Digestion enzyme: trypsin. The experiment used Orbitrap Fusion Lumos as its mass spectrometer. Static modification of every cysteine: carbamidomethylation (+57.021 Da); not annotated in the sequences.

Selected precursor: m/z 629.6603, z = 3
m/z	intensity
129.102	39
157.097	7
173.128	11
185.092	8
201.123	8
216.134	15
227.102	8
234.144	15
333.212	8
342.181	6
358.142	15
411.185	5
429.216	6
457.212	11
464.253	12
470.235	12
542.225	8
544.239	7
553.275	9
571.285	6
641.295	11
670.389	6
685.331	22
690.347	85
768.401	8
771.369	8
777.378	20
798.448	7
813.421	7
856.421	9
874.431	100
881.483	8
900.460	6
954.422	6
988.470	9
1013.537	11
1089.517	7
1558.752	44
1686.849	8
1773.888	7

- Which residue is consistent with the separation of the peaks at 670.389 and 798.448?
  The separation is 128.059, consistent with glutamine (Q) at residue mass 128.059.

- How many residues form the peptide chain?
  17 amino acid residues.

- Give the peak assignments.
  234.144 → y2
333.212 → y3
464.253 → y4
690.347 → y6
777.378 → y7
874.431 → y8
988.470 → y9
1089.517 → y10
1558.752 → y14
1686.849 → y15
1773.888 → y16
201.123 → b2
670.389 → b6
798.448 → b7
1013.537 → b9
129.102 → y1-18
216.134 → y2-18
856.421 → y8-18
771.369 → y14-17^2+
881.483 → b8-18
173.128 → a2
157.097 → PS-28 internal
185.092 → PS internal
227.102 → PE internal
342.181 → PPF internal
358.142 → PEM internal
411.185 → PSPE internal
457.212 → PEMV internal
470.235 → PPFQ internal
542.225 → PSPEM internal
544.239 → PEMVS internal
571.285 → PPFQT internal
641.295 → PSPEMV internal
685.331 → PPFQTN internal

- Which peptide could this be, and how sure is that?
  {"LSKPPFQTNPSPEMVSK": "99%"}

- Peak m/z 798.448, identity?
  The identity of the m/z 798.448 peak is b7: the first 7 residues (LSKPPFQ), charge 1+.

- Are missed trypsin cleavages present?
  Zero missed sites.